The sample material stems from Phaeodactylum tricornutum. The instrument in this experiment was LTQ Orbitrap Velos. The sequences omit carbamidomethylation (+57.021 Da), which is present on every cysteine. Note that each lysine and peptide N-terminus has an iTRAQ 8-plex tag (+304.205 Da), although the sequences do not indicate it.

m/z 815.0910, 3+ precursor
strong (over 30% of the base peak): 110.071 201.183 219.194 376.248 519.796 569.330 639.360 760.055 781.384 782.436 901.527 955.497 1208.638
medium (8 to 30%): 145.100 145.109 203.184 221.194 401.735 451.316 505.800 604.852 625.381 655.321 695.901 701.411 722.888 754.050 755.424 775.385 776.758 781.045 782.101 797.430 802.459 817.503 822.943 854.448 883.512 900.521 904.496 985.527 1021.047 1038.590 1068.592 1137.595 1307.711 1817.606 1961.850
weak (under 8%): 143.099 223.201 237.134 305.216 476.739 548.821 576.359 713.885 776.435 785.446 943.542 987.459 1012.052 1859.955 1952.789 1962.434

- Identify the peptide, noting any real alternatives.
  APIDTVHVAS[+79.9663]LTGGDSSK (confidence 0.99)

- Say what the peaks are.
  imm(H) 110.071, VH internal 237.134, cleaved tag 305.216, b1 376.248, y1 451.316, b7^2 519.796, b8^2 569.330, b9^2 604.852, y3 625.381, b10-98^2 639.360, b11-98^2 695.901, b4 701.411, y12-98^2 722.888, precursor-98^3 782.436, y5 797.430, b5 802.459, y14-98^2 822.943, y6 854.448, b6-18 883.512, b6 901.527, y7 955.497, y17-98^2 985.527, b7 1038.590, y9-98 1137.595, y10-98 1208.638, y11-98 1307.711

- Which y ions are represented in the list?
  y1, y3, y5, y6 and y7.

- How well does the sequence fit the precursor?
  Error -4.3 ppm vs. calculated m/z 815.0945.

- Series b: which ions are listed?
  b1, b4, b5, b6, b7, b8 and b9.